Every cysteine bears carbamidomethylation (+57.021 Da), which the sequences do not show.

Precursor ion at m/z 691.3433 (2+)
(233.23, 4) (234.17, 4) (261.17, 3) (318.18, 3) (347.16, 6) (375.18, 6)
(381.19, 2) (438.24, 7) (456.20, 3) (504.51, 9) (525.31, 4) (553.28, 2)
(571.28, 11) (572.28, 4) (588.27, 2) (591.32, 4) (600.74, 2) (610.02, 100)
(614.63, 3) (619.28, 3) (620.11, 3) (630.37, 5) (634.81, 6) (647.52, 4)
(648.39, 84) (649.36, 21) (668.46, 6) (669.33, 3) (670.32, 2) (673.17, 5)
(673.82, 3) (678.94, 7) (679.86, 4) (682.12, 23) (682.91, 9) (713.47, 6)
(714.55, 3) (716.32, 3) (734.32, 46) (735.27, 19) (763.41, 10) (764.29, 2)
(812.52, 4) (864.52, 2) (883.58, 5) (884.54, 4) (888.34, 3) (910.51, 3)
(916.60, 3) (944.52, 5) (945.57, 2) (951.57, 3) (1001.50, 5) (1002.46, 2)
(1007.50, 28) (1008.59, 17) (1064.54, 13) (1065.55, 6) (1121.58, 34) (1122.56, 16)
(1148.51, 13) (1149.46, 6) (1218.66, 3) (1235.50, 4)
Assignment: YPGGPFDPLGFSK
Assignment confidence: 0.99
Next best: none close
Elemental formula: C67H92N14O18
Theoretical neutral mass: 1380.6714 Da
Explained intensity: 82%
Bonds covered: 11 of 12
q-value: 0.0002
Organism: Ceratopteris richardii
Measured neutral mass: 1380.672 Da
Peak annotations:
- y12++, 610.02
- y6, 648.39
- b7, 734.32
- y11, 1121.58
- y9, 1007.50
- precursor-H2O++, 682.12
- y6 13C, 649.36
- b7 13C, 735.27
- y9 13C, 1008.59
- y11 13C, 1122.56
- y10, 1064.54
- b11, 1148.51
- y7, 763.41
- y9++, 504.51
- y4, 438.24
- a4, 347.16
- b4, 375.18
- y10 13C, 1065.55
- b11 13C, 1149.46
- b9, 944.52
- y6-H2O, 630.37
- b10, 1001.50
- b12, 1235.50
- y2, 234.17
- a6, 591.32
- a2, 233.23
- b6, 619.28
- y8, 910.51
- y12, 1218.66
- b3, 318.18
- b7-H2O, 716.32
- b2, 261.17
- y7 13C, 764.29
- y3, 381.19
- b10 13C, 1002.46
- b9 13C, 945.57

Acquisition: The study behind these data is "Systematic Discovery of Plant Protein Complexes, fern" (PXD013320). The specimen is from Ceratopteris richardii. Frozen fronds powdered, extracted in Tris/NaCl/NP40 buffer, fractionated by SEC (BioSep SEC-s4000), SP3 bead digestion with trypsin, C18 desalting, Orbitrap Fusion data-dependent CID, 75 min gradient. Digestion protease: trypsin. What were the spectra measured on? Orbitrap Fusion. MS2 resolution: low (0.5 m/z tolerance).